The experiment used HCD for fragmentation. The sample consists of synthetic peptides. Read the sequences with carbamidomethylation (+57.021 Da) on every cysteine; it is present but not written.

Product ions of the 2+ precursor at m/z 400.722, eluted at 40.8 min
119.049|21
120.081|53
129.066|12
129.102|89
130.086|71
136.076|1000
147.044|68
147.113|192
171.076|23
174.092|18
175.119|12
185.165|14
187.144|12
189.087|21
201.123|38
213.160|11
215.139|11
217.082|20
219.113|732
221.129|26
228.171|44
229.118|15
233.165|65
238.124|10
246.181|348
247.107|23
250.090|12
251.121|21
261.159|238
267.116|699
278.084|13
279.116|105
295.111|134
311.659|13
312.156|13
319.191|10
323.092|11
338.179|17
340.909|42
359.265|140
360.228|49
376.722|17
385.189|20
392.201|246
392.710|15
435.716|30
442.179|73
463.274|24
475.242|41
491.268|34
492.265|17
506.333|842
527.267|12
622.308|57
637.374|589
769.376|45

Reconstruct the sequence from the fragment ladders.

The precursor has m/z 400.722 and charge 2+, which gives a neutral mass of 799.429 Da.

The y series is read from the C-terminus and starts from water plus a proton (19.018):
y1 147.113: +128.095 = K
y2 246.181: +99.068 = V
y3 359.265: +113.084 = L/I
y4 506.333: +147.068 = F
y5 637.374: +131.041 = M
The whole peptide (MH+) lies 163.06 above the last y ion, matching Y

b series read N-terminus first; origin at a proton (1.007):
b2 295.111: +294.104 = maybe F + M(+15.99), or M + Y; order not shown
b3 442.179: +147.068 = F
Whole peptide (MH+, less water) minus the last b ion: 340.25 = a stretch of undetermined residues

YMFLVK matches; calculated mass 799.430 Da. The masses do not tell L from I, so that choice is not read from the ladders.

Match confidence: 98%
Peak assignments: 120.081 immonium F, 129.102 y1-H2O+, 130.086 y1-NH3+, 136.076 immonium Y, 147.113 y1+, 185.165 int(LV-CO), 213.160 int(LV), 228.171 y2-H2O+, 233.165 int(FL-CO), 246.181 y2+, 251.121 int(MF-CO), 261.159 int(FL), 267.116 a2+, 279.116 int(MF), 295.111 b2+, 319.191 y5++, 359.265 y3+, 360.228 int(FLV), 392.201 int(MFL), 442.179 b3+, 491.268 int(MFLV), 506.333 y4+, 637.374 y5+